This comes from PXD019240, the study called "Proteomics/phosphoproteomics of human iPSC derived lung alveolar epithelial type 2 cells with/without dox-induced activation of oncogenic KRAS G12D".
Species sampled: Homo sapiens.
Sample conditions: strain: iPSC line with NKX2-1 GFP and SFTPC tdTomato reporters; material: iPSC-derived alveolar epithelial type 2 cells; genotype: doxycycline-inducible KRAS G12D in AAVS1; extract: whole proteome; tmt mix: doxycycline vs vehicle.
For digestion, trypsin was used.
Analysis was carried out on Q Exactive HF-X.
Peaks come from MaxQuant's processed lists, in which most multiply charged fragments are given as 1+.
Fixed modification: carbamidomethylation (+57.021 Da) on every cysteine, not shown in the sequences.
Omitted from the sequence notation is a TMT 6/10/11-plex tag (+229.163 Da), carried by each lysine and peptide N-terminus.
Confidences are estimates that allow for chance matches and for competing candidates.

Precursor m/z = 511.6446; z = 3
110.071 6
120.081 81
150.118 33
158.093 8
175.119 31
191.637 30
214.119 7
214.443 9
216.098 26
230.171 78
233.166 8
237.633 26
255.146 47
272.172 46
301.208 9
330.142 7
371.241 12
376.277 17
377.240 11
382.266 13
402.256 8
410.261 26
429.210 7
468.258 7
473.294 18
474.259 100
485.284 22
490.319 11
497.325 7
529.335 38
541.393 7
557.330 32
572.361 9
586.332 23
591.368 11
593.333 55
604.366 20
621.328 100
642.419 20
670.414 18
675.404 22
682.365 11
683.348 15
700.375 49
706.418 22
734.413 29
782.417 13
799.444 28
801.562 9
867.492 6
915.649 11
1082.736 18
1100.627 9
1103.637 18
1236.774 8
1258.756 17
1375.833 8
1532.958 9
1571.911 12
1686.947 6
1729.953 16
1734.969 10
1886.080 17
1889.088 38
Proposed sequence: FVAGALGPTNK
Est. probability: 0.99
Close rivals: none in contention
Modifications: only the fixed ones | Molecular formula: C65[13C]8H119N15[15N]2O18 | Precursor error: -0.5 ppm | Explained intensity: 24% | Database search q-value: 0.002 | Taxon: Homo sapiens
Fragment annotation: imm. F 120.081, intact tag 230.171, y1 376.277, b1 377.240, y2-NH3 473.294, y8-NH3++ 485.284, y2 490.319, b3-H2O 529.335, y3 591.368, b4 604.366, y4-H2O 670.414, b5 675.404